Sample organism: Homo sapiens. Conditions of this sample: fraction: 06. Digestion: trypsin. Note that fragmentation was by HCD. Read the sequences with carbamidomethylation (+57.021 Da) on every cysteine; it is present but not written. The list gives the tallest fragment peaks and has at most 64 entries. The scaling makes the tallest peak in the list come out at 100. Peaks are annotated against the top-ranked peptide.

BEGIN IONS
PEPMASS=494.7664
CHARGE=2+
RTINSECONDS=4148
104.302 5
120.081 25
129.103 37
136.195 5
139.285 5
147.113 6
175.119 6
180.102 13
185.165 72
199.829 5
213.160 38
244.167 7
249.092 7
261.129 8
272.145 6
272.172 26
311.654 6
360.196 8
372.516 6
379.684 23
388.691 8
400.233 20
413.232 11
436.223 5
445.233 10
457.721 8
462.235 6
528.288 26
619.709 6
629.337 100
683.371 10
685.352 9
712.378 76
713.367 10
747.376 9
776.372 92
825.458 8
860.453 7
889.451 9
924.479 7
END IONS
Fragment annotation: 175.12 y1, 272.17 y2, 400.23 y3, 528.29 y4, 629.34 y5, 776.37 y6, 388.69 y6++, 889.45 y7, 445.23 y7++, 213.16 b2, 360.20 b3, 712.38 y6-CH4SO, 379.68 y6-H2O++, 825.46 y7-CH4SO, 413.23 y7-CH4SO++, 436.22 y7-H2O++, 185.17 a2, 249.09 int. M(ox)T, 261.13 int. LM(ox)
Call: VLM(ox)TQQPR [almost certain, 99%]
Molecular formula: C41H73N13O13S
Error: +1.1 ppm
Cleavages seen: 7 of 7
Species: Homo sapiens
Order not fixed by the main ion series: none